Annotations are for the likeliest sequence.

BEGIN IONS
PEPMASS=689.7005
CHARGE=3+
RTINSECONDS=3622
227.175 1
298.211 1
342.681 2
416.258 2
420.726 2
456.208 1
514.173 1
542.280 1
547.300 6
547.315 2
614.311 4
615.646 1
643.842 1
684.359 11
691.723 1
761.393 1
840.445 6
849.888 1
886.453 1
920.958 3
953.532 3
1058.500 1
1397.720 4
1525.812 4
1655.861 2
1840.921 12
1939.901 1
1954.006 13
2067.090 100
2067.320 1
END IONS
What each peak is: 416.26 y4; 547.30 y5; 684.36 y6; 342.68 y6++; 840.45 y8; 420.73 y8++; 953.53 y9; 1397.72 y13; 1525.81 y14; 1840.92 y17; 920.96 y17++; 614.31 y17+++; 1954.01 y18; 227.18 b2; 298.21 b3; 542.28 b5; 886.45 b8; 2067.09 parent
Suggested sequence: ILADEKTDEVLGVHMIGAR, near certain
Formula: C89H151N25O29S
Theoretical neutral mass: 2066.0830 Da
Bond coverage: 11 of 18
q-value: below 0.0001
Precursor neutral mass: 2066.080 Da

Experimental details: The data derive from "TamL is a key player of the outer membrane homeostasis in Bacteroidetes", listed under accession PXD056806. Organism(s): Flavobacterium johnsoniae. The sample: medium: CYE medium. Digestion was done with trypsin. Mass spectrometer used: timsTOF Pro.